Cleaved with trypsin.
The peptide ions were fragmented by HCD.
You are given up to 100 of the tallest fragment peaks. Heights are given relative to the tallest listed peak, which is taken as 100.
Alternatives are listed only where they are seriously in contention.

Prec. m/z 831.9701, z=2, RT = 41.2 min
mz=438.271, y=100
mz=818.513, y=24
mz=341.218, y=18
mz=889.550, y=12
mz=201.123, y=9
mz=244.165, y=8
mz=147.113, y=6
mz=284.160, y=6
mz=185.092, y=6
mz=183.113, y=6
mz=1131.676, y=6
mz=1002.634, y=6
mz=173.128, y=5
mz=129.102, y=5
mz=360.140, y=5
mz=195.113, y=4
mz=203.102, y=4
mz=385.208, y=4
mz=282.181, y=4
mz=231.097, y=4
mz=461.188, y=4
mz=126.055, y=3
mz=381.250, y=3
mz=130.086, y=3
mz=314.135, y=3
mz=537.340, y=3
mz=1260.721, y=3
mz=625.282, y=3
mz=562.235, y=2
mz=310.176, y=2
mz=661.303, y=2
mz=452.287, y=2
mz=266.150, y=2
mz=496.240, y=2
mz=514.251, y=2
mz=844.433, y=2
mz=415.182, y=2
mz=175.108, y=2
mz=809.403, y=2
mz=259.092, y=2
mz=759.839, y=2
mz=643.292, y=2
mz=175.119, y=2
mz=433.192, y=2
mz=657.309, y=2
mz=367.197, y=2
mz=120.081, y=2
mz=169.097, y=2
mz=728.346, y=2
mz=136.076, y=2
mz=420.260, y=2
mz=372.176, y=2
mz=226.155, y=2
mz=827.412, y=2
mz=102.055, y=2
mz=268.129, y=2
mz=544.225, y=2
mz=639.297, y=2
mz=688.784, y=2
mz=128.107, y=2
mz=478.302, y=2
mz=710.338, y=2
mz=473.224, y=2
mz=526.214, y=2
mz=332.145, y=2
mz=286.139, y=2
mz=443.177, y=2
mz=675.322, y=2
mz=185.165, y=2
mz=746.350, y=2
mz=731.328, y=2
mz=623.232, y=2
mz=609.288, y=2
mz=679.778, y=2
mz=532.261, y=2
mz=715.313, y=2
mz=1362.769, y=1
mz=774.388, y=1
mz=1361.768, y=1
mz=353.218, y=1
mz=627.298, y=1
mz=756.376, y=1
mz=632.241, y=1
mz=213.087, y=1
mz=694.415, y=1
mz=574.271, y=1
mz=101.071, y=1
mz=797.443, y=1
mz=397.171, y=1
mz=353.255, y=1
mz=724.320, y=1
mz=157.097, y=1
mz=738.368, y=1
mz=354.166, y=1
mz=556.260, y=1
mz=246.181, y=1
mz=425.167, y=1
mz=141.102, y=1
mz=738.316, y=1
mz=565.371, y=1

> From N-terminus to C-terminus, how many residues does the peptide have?
16 residues in total.

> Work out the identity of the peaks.
y4 438.271, y8 818.513, y3 341.218, y9 889.550, b2 201.123, y2 244.165, y1 147.113, b3-H2O 284.160, internal TT-H2O 185.092, b2-H2O 183.113, y11 1131.676, y10 1002.634, a2 173.128, y1-H2O 129.102, internal TEE 360.140, internal PP 195.113, internal TT 203.102, b4-H2O 385.208, internal LAP 282.181, internal TE 231.097, internal TTEE 461.188, internal PALV 381.250, y1-NH3 130.086, internal TTE-H2O 314.135, y5 537.340, y12 1260.721, b6 661.303, b5-H2O 514.251, internal TT-CO 175.108, internal EE 259.092, b6-H2O 643.292, internal TTTE 433.192, internal AP 169.097, y4-H2O 420.260, internal EEL 372.176, y2-H2O 226.155, b8-H2O 827.412, E immonium 102.055, internal PALVP 478.302, internal TEEL 473.224, internal TTE 332.145, b5 532.261, y13+i 1362.769, b7 774.388, y13 1361.768, internal LAPA 353.218, b7-H2O 756.376, internal TE-H2O 213.087, internal EEL-H2O 354.166, internal AP-CO 141.102

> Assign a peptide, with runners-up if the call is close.
VTTTEELAPALVPPPK
Certainty: high, 99%